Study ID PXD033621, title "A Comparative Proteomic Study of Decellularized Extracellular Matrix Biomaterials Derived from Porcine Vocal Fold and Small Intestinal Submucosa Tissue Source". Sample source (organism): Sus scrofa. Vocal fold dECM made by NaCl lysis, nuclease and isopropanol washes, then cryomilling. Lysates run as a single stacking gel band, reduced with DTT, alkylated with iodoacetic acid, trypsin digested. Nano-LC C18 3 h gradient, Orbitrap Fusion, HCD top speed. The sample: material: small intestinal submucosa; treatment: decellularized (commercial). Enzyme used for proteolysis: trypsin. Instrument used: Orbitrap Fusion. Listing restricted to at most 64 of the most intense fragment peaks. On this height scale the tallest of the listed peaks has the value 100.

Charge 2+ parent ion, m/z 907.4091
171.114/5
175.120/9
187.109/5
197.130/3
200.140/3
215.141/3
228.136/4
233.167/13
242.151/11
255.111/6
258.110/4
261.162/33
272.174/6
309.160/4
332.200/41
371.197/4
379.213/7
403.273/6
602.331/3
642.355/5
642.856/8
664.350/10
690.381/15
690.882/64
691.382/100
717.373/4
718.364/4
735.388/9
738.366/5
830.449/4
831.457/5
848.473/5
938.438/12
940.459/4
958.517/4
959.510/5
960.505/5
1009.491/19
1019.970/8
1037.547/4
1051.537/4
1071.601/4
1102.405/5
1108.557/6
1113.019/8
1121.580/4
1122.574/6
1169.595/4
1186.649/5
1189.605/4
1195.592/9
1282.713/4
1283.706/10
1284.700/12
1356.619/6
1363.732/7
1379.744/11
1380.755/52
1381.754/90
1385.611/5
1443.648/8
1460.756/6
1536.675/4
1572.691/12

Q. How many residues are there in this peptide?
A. 16 amino acid residues.

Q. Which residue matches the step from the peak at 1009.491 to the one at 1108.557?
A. Measured gap 99.066 versus residue mass 99.068: a match to valine (V).

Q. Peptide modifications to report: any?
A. Yes: carboxymethylation on C5 and carboxymethylation on C8.

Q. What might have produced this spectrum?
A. LQESC[Carboxymethyl]SVC[Carboxymethyl]LAGLDGFR (99%)

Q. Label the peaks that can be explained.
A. {"175.120": "y(1)", "379.213": "y(3)", "664.350": "y(6)", "735.388": "y(7)", "848.473": "y(8)", "1009.491": "y(9)", "1108.557": "y(10)", "1195.592": "y(11)", "1356.619": "y(12)", "1443.648": "y(13)", "1572.691": "y(14)", "242.151": "b(2)", "371.197": "b(3)", "717.373": "y(7)-H2O", "718.364": "y(7)-NH3"}

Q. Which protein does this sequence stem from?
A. EMILIN-1 (EMILIN1, A0A8D1N8G0), residues 577 to 592; number of other genes with the same peptide: 3.

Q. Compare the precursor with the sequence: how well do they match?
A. Theoretical m/z 907.4084; mass error +0.8 ppm.

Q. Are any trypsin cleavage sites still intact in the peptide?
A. It has none.

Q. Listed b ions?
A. b2 and b3.